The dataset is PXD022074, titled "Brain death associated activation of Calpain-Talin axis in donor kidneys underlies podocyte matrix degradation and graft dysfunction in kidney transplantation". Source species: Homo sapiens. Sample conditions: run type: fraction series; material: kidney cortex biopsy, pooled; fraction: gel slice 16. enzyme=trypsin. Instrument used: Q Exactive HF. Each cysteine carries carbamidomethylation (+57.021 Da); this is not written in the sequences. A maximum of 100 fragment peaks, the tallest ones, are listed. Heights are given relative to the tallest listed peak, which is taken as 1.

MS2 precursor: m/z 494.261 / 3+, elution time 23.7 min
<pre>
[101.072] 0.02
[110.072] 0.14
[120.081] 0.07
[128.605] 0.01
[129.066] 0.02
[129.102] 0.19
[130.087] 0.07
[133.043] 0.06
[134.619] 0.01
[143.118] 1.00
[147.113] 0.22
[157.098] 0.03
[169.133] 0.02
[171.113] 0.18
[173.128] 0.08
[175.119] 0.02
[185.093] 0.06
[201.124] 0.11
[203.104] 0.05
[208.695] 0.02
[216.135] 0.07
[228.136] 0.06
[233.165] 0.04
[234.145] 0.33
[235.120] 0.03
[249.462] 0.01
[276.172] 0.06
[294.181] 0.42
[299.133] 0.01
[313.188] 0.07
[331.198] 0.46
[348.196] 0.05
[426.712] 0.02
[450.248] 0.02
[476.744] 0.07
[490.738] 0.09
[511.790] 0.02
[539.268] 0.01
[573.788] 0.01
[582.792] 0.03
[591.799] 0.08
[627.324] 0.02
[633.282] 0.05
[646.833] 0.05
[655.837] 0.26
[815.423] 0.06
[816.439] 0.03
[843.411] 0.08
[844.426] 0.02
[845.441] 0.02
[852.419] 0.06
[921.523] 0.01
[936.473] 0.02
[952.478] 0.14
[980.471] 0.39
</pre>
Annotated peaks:
147.113,y1
234.145,y2
331.198,y3
921.523,y8
511.790,y9++
591.799,y10++
627.324,y11++
655.837,y12++
171.113,b2
228.136,b3
129.102,y1-H2O
130.087,y1-NH3
216.135,y2-H2O
313.188,y3-H2O
157.098,y3-H2O++
450.248,y4-H2O
646.833,y12-H2O++
143.118,a2
101.072,int(GA-CO)
129.066,int(GA)
185.093,int(PS)
235.120,int(HP)
110.072,H immonium
133.043,C(cam) immonium
Best match: GLGACTSRPIHPSK
Match confidence: 99%
Formula: C62H105N21O19S
Calculated mass: 1479.7616 Da
Matched intensity: 62%
Protein match: NIF3-like protein 1 (NIF3L1, Q9GZT8)
Residues: 144-157
Organism: Homo sapiens